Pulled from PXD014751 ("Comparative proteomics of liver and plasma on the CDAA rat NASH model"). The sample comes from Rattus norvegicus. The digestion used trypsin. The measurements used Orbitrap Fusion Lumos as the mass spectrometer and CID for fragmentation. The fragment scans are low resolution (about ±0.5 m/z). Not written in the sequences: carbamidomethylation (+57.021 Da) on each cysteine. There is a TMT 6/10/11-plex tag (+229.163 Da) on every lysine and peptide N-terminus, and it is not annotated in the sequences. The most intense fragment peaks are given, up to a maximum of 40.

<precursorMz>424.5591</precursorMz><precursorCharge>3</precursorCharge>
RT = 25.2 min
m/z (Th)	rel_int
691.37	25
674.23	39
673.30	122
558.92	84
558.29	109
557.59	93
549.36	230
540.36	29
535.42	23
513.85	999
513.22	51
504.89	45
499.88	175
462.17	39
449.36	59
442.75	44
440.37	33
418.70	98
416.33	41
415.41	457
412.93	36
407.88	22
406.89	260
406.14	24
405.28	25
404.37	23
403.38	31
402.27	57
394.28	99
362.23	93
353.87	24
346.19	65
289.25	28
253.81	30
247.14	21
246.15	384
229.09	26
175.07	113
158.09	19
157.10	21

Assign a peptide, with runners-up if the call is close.
HRAESSEAR
ID confidence: 99%

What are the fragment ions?
175.07,y1
246.15,y2
462.17,y4
362.23,b4^2+
449.36,b6^2+
513.85,b7^2+
157.10,y1-H2O
229.09,y2-NH3
549.36,b8^2+ or y5
418.70,precursor-H2O^3+

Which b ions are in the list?
b4, b6 and b7.

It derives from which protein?
26S proteasome non-ATPase regulatory subunit 9 (Psmd9, Q9WTV5), residues 8 to 16.